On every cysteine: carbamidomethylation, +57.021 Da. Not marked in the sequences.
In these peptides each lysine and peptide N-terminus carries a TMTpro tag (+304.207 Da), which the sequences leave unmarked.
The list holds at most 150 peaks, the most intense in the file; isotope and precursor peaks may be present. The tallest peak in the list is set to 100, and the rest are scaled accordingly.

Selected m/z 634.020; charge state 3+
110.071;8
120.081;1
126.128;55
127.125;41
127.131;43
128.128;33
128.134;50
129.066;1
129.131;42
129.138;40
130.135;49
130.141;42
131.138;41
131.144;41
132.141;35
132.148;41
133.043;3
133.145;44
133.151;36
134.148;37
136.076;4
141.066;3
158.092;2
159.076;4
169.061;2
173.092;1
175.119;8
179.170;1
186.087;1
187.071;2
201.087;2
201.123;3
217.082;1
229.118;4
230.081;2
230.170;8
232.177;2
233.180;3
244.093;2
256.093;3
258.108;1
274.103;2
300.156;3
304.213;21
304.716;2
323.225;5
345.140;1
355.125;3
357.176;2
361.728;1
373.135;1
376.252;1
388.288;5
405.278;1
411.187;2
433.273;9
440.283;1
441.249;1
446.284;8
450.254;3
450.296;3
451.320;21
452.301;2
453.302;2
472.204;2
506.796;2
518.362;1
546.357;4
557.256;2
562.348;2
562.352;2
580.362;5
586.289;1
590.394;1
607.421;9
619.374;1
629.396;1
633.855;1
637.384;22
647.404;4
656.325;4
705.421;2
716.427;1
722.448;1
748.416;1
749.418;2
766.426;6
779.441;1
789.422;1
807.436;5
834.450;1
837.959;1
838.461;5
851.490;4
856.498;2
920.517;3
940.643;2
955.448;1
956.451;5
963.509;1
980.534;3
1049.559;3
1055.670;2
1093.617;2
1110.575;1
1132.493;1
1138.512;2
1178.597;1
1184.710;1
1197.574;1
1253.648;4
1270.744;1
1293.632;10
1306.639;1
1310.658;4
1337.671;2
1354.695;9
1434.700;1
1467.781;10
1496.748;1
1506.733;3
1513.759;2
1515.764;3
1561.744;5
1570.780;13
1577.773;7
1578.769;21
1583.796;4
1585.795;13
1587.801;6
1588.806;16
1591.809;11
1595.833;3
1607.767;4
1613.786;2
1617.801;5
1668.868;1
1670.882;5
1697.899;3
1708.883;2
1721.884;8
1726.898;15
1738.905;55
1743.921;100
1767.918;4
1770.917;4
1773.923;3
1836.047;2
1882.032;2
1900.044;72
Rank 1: QLTCLEEDKR [confident, 99%]
Chemical formula: C68[13C]14H140N18[15N]4O26S | Matched intensity: 62% | Bonds covered: 9 of 9 | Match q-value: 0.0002 | Protein's organism: Rattus norvegicus | Measured neutral mass: 1899.038 Da
Peak identities: precursor+ at 1900.044, tag reporter at 126.128, tag reporter at 128.134, tag reporter at 130.135, tag reporter at 133.145, tag reporter at 127.131, tag reporter at 129.131, tag reporter at 130.141, tag reporter at 132.148, tag reporter at 131.138, tag reporter at 127.125, tag reporter at 131.144, tag reporter at 129.138, tag reporter at 134.148, tag reporter at 133.151, tag reporter at 132.141, tag reporter at 128.128, y2++ at 304.213, b8+ at 1293.632, y9+ at 1467.781, b1+ at 433.273, y2+ at 607.421, y8+ at 1354.695, y1+ at 175.119, b4+ at 807.436, b2+ at 546.357, b3+ at 647.404, y4+ at 851.490, y7+ at 1253.648, b6+ at 1049.559, y5+ at 980.534, b5+ at 920.517, imm(C(cam)) at 133.043, y3-NH3+ at 705.421, y6+ at 1093.617, y2++ isotope at 304.716, y1-NH3+ at 158.092, y8-NH3+ at 1337.671, a1+ at 405.278, b7+ at 1178.597, b3-H2O+ at 629.396, y5-NH3+ at 963.509, a2+ at 518.362, y3++ at 361.728, a4+ at 779.441, y2-NH3+ at 590.394, b4-H2O+ at 789.422, y3+ at 722.448

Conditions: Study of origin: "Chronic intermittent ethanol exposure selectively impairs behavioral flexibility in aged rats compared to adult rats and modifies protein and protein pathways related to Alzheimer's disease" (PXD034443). In terms of species, the sample is from Rattus norvegicus. Sample conditions: material: hippocampus; time: young adult (8 weeks old at start); tmt mix: ethanol gavage and water gavage rats; fraction: 23. Digestion: trypsin. MS instrument: Q Exactive HF.